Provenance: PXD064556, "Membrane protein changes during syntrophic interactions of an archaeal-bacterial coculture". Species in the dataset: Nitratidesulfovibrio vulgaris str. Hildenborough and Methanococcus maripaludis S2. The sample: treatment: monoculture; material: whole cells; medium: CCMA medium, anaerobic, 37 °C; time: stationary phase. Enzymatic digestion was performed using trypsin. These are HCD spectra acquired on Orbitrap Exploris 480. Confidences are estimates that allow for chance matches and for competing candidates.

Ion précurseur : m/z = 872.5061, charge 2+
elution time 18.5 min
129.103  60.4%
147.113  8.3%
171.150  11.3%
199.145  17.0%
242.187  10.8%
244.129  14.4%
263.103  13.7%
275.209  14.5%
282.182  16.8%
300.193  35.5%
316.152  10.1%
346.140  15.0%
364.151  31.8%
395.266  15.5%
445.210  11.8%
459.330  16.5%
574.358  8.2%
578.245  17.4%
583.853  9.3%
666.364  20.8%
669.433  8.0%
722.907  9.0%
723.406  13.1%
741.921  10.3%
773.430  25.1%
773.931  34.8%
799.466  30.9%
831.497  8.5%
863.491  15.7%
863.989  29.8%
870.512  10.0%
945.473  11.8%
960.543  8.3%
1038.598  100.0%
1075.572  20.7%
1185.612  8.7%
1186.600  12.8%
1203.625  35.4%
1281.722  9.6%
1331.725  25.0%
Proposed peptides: {"VVTIKQDESAVDALKK": "90%"}
PTMs: none
Molecular formula: C76H134N20O26
Calculated monoisotopic mass: 1742.9778 Da
Intensity explained: 62%
Cleavages seen: 11 of 15
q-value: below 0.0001
Source protein: Conserved hypothetical archaeal protein with 2 CBS domains (MMP0407, Q6M064)
Protein positions: 82-97
Observed mass: 1742.998 Da
Annotated peaks:
mz,ion
129.103,y1-H2O
300.193,b3
1203.625,y11
773.931,y14 2+ M+1
863.989,precursor-NH3 2+
773.430,y14 2+
1331.725,y12
666.364,y12 2+
1075.572,y10
199.145,b2
282.182,b3-H2O
459.330,y4
863.491,precursor-H2O 2+
395.266,b4-H2O
275.209,y2
723.406,y13 2+ M+1
1186.600,y11-NH3
171.150,a2
242.187,IK internal
722.907,y13 2+
1185.612,y11-H2O
831.497,y8
960.543,y9
147.113,y1
574.358,y5
669.433,b6
Another precursor seems to contribute: FDTVDKPAAPAAATQLK [z=2] - b2 263.103, b3 364.151, b5 578.245, y8 799.466, y9 870.512, b9 945.473, y11 1038.598, y13 1281.722